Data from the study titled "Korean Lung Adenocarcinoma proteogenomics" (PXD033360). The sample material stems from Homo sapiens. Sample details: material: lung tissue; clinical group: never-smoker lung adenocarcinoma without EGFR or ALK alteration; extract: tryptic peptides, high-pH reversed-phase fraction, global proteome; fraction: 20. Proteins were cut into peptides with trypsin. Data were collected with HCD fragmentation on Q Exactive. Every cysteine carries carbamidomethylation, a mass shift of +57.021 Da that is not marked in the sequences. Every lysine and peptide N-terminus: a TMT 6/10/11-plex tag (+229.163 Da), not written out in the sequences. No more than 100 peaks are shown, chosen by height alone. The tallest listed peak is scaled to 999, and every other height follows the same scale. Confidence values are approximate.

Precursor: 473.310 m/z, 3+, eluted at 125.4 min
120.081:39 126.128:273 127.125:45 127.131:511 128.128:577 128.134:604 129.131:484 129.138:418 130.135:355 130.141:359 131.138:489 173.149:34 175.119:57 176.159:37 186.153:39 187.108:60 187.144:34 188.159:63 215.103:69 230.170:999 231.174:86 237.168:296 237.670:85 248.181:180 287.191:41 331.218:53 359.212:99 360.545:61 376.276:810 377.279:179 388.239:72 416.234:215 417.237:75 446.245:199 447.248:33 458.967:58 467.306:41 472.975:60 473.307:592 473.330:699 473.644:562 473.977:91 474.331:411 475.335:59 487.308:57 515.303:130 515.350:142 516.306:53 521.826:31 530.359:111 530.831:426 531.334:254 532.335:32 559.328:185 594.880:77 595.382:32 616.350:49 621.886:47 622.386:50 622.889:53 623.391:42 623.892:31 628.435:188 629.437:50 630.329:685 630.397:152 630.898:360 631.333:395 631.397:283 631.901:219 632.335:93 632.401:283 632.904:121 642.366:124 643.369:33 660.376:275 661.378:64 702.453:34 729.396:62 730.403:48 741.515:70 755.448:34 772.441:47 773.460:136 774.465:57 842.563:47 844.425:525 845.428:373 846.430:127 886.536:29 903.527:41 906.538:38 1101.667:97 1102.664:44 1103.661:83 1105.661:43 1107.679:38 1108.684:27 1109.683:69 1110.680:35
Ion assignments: [(376.276, "y1"), (530.359, "y7(2+)"), (359.212, "b1"), (446.245, "b2"), (559.328, "b3"), (660.376, "b4"), (773.460, "b5"), (886.536, "b6"), (521.826, "b7(2+)"), (515.350, "y2-17"), (628.435, "y3-17"), (741.515, "y4-17"), (842.563, "y5-17"), (642.366, "b4-18"), (755.448, "b5-18"), (331.218, "a1"), (467.306, "precursor-18(3+)"), (473.307, "precursor(3+)"), (230.170, "intact tag"), (126.128, "reporter"), (127.125, "reporter"), (127.131, "reporter"), (128.128, "reporter"), (128.134, "reporter"), (129.131, "reporter"), (129.138, "reporter"), (130.135, "reporter"), (130.141, "reporter"), (131.138, "reporter"), (231.174, "intact tag+i"), (377.279, "y1+i"), (447.248, "b2+i"), (473.644, "precursor(3+)+i"), (473.977, "precursor(3+)+2i"), (629.437, "y3-17+i"), (643.369, "b4-18+i"), (661.378, "b4+i"), (774.465, "b5+i")]
Candidates, best first: {"ESLTLLRK": 0.99}
Formula: C58[13C]8H118N14[15N]2O17
Monoisotopic mass: 1416.9070 Da
Intensity explained: 53%
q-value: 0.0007
Protein: Ubiquitin thioesterase otulin (OTULIN, Q96BN8)
Location: 190-197
Taxon: Homo sapiens